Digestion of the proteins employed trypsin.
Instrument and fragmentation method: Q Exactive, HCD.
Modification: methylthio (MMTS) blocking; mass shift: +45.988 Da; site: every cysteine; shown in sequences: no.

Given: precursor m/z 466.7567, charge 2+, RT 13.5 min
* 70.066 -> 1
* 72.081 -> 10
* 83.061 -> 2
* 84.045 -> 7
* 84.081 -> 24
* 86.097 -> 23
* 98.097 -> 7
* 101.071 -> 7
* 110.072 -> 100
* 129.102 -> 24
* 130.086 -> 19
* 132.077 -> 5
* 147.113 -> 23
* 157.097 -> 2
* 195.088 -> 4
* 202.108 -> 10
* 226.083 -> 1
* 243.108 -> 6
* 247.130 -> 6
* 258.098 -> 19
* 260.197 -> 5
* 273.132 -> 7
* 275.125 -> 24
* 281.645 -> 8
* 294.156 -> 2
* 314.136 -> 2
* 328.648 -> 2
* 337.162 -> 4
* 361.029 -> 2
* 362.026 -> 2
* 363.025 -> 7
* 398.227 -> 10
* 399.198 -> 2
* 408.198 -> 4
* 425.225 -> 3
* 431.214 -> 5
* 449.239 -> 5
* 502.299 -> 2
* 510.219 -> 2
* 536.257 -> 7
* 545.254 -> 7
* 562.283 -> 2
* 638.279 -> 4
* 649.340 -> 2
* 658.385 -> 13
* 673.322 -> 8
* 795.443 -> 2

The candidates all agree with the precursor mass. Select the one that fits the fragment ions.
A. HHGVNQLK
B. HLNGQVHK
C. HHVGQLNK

A fits best. b and y ions matched in the spectrum: 12 for A, 4 for B and 7 for C.

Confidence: almost certain, 99%
Fragment assignments:
mz,ion
147.11,y1
260.20,y2
502.30,y4
658.39,y6
795.44,y7
398.23,y7^2
275.13,b2
431.21,b4
545.25,b5
273.13,b5^2
673.32,b6
337.16,b6^2
129.10,y1-18
130.09,y1-17
314.14,b3-18
328.65,b6-17^2
247.13,a2
157.10,internal GV
195.09,internal HG
243.11,internal NQ
294.16,internal HGV
399.20,internal GVNQ
408.20,internal HGVN
72.08,imm. V
84.05,imm. Q-17
84.08,imm. K-17
86.10,imm. L/I
101.07,imm. Q
110.07,imm. H